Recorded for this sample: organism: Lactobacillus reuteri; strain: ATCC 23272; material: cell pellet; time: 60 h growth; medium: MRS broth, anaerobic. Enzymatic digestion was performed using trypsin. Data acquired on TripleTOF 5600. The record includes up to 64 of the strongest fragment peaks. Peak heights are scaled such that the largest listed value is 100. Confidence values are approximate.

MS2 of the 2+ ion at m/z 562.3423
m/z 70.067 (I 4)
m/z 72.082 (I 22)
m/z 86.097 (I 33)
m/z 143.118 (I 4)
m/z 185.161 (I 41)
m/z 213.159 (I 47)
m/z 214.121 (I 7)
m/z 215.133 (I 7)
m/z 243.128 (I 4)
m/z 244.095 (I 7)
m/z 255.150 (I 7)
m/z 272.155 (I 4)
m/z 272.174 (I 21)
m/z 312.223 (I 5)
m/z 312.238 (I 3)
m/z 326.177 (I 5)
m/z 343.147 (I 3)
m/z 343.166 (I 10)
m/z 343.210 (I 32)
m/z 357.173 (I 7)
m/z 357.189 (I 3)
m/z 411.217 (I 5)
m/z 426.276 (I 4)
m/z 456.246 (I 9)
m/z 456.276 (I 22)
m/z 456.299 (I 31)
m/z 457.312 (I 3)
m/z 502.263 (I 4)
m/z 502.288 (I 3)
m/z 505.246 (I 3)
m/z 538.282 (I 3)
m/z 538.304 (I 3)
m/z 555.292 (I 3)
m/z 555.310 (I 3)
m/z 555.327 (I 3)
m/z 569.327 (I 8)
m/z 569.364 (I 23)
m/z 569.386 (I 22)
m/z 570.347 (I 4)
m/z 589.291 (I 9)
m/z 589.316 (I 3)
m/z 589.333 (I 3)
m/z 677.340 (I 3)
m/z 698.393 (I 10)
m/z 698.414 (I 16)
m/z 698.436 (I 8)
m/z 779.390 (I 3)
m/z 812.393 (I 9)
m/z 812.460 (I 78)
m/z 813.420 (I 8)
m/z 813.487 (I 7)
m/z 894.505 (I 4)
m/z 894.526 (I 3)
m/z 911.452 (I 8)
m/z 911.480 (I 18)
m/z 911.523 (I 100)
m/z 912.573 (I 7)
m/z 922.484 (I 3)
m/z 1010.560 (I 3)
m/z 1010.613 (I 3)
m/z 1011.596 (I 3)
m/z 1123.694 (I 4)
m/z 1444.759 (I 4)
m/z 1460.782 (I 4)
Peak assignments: [(272.174, "y2+"), (343.210, "y3+"), (456.299, "y4+"), (569.386, "y5+"), (698.414, "y6+"), (812.460, "y7+"), (911.523, "y8+"), (456.276, "y8++"), (1010.613, "y9+"), (213.159, "b2+"), (312.223, "b3+"), (426.276, "b4+"), (555.310, "b5+"), (255.150, "y2-NH3+"), (326.177, "y3-NH3+"), (894.505, "y8-NH3+"), (538.282, "b5-NH3+"), (185.161, "a2+"), (1123.694, "precursor+"), (214.121, "int(VN)"), (244.095, "int(NE)"), (343.166, "int(VNE)"), (357.173, "int(NEI)"), (456.246, "int(VNEI)"), (70.067, "P immonium"), (72.082, "V immonium"), (86.097, "L/I immonium")]
Proposed sequence: LVVNEILAPR
Reliability: firm, 99%
Competing matches: none
PTMs: none; Molecular formula: C51H90N14O14; Monoisotopic mass: 1122.6761 Da; Mass error: -5.4 ppm; Matched intensity: 73%; Bonds covered: 8 of 9; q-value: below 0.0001; Order not shown by the fragments: P9-R10